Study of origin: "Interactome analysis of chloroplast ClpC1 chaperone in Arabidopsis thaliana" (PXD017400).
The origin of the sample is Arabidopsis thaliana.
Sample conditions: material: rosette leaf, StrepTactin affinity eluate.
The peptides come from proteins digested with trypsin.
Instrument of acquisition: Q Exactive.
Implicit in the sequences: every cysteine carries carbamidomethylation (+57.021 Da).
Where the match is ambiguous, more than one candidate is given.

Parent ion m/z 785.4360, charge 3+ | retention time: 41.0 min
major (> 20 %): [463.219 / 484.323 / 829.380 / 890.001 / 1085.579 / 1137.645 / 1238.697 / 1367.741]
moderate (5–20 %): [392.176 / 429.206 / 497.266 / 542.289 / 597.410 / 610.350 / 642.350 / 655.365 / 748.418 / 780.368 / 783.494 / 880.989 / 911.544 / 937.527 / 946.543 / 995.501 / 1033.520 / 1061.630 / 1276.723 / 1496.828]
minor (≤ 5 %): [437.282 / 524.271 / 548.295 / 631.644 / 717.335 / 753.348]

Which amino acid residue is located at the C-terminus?
Arginine, written R.

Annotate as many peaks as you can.
b4 (463.219), y4 (484.323), y5 (597.410), internal-PSVKET (642.350), y12++ (748.418), y6 (783.494), y15-H2O++ (880.989), y15++ (890.001), y7 (911.544), y16-H2O++ (937.527), y16++ (946.543), y18++ (1085.579), y9 (1137.645), y10 (1238.697), y11 (1367.741)

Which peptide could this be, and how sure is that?
AIYDIPSVKETPEQWIPVLR (confidence 0.99)